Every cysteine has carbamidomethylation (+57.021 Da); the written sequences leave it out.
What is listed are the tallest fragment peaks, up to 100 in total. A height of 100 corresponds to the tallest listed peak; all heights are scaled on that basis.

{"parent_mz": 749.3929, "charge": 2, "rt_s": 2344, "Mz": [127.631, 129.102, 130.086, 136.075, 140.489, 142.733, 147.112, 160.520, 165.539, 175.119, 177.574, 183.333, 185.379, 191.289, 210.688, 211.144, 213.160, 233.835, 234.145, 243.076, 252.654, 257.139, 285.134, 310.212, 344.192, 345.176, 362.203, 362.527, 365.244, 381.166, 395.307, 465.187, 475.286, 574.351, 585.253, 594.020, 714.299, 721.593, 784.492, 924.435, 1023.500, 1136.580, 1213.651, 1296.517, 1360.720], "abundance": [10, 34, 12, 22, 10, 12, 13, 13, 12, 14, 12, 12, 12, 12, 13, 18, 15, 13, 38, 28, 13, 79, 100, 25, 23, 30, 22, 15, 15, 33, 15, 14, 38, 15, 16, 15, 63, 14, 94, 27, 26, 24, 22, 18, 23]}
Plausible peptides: {"HFNWEPIVLQSK": "99%"}
Mods: none
Calculated mass: 1496.7776 Da
Share of listed intensity explained: 72%
Bonds covered: 9 of 11
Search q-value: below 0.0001
Protein match: Histidine ammonia-lyase (Fjoh_2576, A5FGR0)
Residues: 199-210
Residues whose order the peaks leave open: N3-W4, P6-I7
Fragment matches:
- 129.102: y1-H2O
- 130.086: y1-NH3
- 147.112: y1
- 211.144: int. PI
- 213.160: int. IV
- 234.145: y2
- 257.139: a2
- 285.134: b2
- 310.212: int. PIV
- 344.192: y3-H2O
- 345.176: y3-NH3
- 362.203: y3
- 381.166: b3-H2O
- 475.286: y4
- 574.351: y5
- 585.253: b4
- 714.299: b5
- 784.492: y7
- 924.435: b7
- 1023.500: b8
- 1136.580: b9
- 1213.651: y10
- 1360.720: y11

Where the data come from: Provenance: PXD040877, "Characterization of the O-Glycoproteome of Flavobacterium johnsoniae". Source species: Flavobacterium johnsoniae UW101. Recorded for this sample: strain: UW101; extract: SDS-PAGE gel bands, trypsin digest. Digestion was done with trypsin. Spectrometer: Orbitrap Fusion Lumos.